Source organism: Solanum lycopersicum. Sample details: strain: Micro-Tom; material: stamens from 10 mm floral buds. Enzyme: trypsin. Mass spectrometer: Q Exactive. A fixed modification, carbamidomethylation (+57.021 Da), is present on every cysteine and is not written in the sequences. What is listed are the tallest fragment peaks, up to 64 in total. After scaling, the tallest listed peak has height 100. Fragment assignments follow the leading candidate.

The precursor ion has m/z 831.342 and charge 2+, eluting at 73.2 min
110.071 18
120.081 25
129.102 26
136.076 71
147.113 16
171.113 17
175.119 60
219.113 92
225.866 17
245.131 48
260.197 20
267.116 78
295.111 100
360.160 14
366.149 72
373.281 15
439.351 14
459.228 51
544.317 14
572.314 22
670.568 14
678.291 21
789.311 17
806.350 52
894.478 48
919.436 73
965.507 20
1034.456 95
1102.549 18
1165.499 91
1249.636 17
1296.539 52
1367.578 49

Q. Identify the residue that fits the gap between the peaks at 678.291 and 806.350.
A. A difference of 128.059 is observed; it matches glutamine (Q), residue mass 128.059.

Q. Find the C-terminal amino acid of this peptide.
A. Arginine, symbol R.

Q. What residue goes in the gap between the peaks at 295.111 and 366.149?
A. The separation is 71.038, consistent with alanine (A) at residue mass 71.037.

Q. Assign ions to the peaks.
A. 295.111 b2, 1034.456 y8, 1165.499 y9, 267.116 a2, 919.436 y7, 366.149 b3, 136.076 imm(Y), 175.119 y1, 1296.539 y10, 806.350 y6, 1367.578 y11, 678.291 y5, 789.311 y6-NH3, 360.160 internal-MDL

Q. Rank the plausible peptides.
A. YMAMMDLQEMNER
P(correct): 99%

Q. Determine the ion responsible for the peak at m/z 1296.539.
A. Ion y10 is the peak at m/z 1296.539: the last 10 residues (MMDLQEMNER), charge 1+.

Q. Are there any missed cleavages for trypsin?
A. None.